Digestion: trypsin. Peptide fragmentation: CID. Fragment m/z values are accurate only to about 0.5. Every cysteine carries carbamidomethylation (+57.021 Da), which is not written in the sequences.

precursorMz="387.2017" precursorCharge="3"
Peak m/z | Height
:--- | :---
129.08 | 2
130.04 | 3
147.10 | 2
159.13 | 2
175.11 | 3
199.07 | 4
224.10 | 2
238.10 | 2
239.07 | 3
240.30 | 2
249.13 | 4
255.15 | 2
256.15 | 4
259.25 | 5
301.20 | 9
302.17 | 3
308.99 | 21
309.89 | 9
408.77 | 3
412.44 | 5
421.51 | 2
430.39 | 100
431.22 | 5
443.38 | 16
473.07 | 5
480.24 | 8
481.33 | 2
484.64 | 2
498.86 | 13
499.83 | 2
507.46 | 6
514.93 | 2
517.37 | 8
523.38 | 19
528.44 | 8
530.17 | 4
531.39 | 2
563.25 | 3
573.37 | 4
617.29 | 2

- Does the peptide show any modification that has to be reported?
  No modifications to list.

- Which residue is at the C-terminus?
  That is lysine (K).

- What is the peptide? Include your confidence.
  NWLEHLGYK
Chance of being right: 0.99

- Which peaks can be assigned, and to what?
  y1-H2O 129.08; y1-NH3 130.04; y1 147.10; immonium W 159.13; b2 301.20; y5++ 308.99; y7++ 430.39; y4 480.24; y4 13C 481.33; b8++ 507.46; y8++ 523.38; y5 617.29

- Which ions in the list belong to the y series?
  y1, y4, y5, y7 and y8.

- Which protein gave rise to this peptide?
  Cysteine--tRNA ligase (cysS, Q6MKR7, Bdellovibrio bacteriovorus), residues 52 to 60.

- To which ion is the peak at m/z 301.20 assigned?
  Assignment for m/z 301.20: b2, i.e. the first 2 residues (NW), charge 1+.